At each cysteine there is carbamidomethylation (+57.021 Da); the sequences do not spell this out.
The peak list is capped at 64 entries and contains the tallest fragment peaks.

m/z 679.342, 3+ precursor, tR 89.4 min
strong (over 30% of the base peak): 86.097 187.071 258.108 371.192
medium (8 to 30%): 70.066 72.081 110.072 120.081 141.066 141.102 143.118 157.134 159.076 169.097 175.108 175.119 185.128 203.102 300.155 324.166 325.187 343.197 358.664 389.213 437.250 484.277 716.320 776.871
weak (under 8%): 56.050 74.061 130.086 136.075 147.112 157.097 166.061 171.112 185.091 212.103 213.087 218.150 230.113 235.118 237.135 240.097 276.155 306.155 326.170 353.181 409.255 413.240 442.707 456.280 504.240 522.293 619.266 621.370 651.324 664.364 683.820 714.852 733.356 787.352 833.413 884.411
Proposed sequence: ADALISVHPTFPAPDDVDR 99%
Share of listed intensity explained: 82%; Source protein: Dienelactone hydrolase domain-containing protein (CNAG_05638, J9W219); Protein's organism: Cryptococcus neoformans; Observed mass: 2035.004 Da; Order taken from the database: A1-D2, H8-F11, V17-D18
Labelled peaks: 70.066 is immonium P; 72.081 is immonium V; 74.061 is immonium T; 86.097 is immonium L/I; 110.072 is immonium H; 120.081 is immonium F; 141.102 is int. PA-CO; 157.134 is int. AL-CO; 159.076 is a2; 169.097 is int. PA; 175.119 is y1; 185.091 is int. PD-CO; 185.128 is int. AL; 187.071 is b2; 213.087 is int. PD; 230.113 is a3; 235.118 is int. HP; 237.135 is int. VH; 240.097 is b3-H2O; 258.108 is b3; 300.155 is int. DAL; 306.155 is int. SVH-H2O; 324.166 is int. SVH; 343.197 is a4; 353.181 is b4-H2O; 358.664 is y6²⁺; 371.192 is b4; 389.213 is y3; 413.240 is int. DALI; 437.250 is int. ISVH; 442.707 is y8²⁺; 456.280 is a5; 484.277 is b5; 504.240 is y4; 619.266 is y5; 683.820 is y12²⁺; 716.320 is y6; 733.356 is y13²⁺; 776.871 is y14²⁺; 787.352 is y7; 833.413 is y15²⁺; 884.411 is y8

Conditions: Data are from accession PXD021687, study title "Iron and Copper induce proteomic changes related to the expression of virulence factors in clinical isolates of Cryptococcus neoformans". The sample derives from Cryptococcus neoformans VNI. Experimental condition: strain: clinical isolate 2807 (VNI); material: cytoplasmic protein extract of yeast cells; medium: minimal medium. Protein digestion was performed with trypsin. The instrument used was Q Exactive HF.